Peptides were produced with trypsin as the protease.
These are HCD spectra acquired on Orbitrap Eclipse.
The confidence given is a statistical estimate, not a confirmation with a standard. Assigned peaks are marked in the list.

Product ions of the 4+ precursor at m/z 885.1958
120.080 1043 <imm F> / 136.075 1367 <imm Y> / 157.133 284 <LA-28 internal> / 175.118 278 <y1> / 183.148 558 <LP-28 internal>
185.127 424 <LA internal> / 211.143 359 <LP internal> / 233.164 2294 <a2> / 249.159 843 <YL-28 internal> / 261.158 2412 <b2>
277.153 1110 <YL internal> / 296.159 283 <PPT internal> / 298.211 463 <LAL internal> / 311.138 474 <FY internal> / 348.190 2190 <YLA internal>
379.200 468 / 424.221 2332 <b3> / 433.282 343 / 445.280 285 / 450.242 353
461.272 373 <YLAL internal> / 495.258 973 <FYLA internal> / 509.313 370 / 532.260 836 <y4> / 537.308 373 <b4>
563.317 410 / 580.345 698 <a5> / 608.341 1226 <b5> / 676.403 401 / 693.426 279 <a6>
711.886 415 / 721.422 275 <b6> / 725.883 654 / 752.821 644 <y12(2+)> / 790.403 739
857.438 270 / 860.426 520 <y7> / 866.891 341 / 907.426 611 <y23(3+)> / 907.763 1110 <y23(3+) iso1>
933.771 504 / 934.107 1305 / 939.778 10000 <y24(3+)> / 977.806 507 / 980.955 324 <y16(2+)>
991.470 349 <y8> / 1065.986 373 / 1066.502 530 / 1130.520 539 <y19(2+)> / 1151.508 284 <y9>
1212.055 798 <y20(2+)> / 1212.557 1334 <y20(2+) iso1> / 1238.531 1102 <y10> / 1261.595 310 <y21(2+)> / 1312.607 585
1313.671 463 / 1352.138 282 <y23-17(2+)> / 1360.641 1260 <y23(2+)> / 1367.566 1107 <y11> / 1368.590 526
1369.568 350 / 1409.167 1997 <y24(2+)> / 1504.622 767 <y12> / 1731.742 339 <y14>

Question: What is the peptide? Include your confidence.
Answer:
  LFYLALPPTVYEAVTKNIHESC(cam)MSQIGWNR: 99%

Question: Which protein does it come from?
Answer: Glucose-6-phosphate 1-dehydrogenase (G6PD, P11413), residues 137 to 166.

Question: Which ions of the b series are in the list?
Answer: b2, b3, b4, b5 and b6.